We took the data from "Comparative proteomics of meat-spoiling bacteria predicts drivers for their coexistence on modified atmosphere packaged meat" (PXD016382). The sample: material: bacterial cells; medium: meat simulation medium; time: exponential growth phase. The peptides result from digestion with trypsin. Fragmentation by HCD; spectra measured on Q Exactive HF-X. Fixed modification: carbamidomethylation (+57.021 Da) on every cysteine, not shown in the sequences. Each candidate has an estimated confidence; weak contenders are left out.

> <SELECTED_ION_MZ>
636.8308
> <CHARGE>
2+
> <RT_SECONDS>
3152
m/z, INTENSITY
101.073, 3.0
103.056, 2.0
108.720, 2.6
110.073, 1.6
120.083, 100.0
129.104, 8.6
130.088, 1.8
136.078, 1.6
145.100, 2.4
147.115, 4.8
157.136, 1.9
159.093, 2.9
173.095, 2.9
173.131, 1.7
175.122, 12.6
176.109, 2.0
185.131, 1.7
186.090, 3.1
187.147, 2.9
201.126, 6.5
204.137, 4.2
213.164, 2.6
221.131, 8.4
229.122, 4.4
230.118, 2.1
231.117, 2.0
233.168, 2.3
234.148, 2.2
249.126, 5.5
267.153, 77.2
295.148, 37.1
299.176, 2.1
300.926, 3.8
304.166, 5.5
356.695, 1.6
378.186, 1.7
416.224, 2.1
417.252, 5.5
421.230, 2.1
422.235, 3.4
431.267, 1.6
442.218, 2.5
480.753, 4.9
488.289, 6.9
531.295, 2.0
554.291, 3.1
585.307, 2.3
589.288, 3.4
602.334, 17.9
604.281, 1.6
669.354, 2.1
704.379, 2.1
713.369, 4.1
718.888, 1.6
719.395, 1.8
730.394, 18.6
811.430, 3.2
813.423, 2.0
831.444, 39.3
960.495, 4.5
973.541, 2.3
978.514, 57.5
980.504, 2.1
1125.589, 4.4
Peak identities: 175.12 = y1 | 304.17 = y2 | 417.25 = y3 | 488.29 = y4 | 602.33 = y5 | 730.39 = y6 | 831.44 = y7 | 416.22 = y7++ | 978.51 = y8 | 1125.59 = y9 | 295.15 = b2 | 442.22 = b3 | 585.31 = y5-NH3 | 713.37 = y6-NH3 | 356.70 = y6-H2O++ | 960.50 = y8-H2O | 480.75 = y8-H2O++ | 554.29 = y9-H2O++ | 267.15 = a2 | 157.14 = internal AL-CO | 185.13 = internal AL | 186.09 = internal NA | 221.13 = internal FT-CO | 230.12 = internal TQ | 231.12 = internal FT-H2O | 249.13 = internal FT | 299.18 = internal NAL | 101.07 = imm. Q | 120.08 = imm. F
Likeliest peptide: FFFTQNALER, probability 0.99
Elemental formula: C60H85N15O16; Theoretical neutral mass: 1271.6299 Da; Share of listed intensity explained: 82%; Backbone bonds with an ion: 9 of 9; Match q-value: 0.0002; From protein: UDP-N-acetylmuramate--L-alanine ligase (murC, A0A1D2KZZ0); Protein positions: 36-45; Residues whose order the peaks leave open: none